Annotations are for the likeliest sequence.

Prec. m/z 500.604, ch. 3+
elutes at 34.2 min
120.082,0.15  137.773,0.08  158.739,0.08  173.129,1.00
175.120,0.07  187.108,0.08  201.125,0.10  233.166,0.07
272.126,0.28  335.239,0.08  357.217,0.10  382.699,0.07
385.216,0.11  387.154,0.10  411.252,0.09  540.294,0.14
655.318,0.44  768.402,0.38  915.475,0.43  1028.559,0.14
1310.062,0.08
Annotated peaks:
mz,ion
175.120,y1+
411.252,y3+
540.294,y4+
655.318,y5+
768.402,y6+
915.475,y7+
1028.559,y8+
201.125,b2+
173.129,a2+
272.126,internal GDV
120.082,imm(F)
Best candidate: SLGDVLFIDEVHR, probability 0.99
Modified residues: none; Chemical formula: C67H106N18O21; Calculated monoisotopic mass: 1498.7780 Da; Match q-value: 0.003; From protein: Holliday junction branch migration complex subunit RuvB (ruvB, A0A1M6H730); Residues: 103-115; Observed mass: 1498.790 Da; Stretches of unproven order: S1-L2, G3-V5, V11-H12

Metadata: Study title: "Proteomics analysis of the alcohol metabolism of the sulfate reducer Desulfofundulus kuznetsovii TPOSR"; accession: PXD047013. Sampled organism(s): Desulfofundulus sp. TPOSR. Proteolysis: trypsin. Tandem mass spectra were obtained on Orbitrap Exploris 480 by means of HCD fragmentation.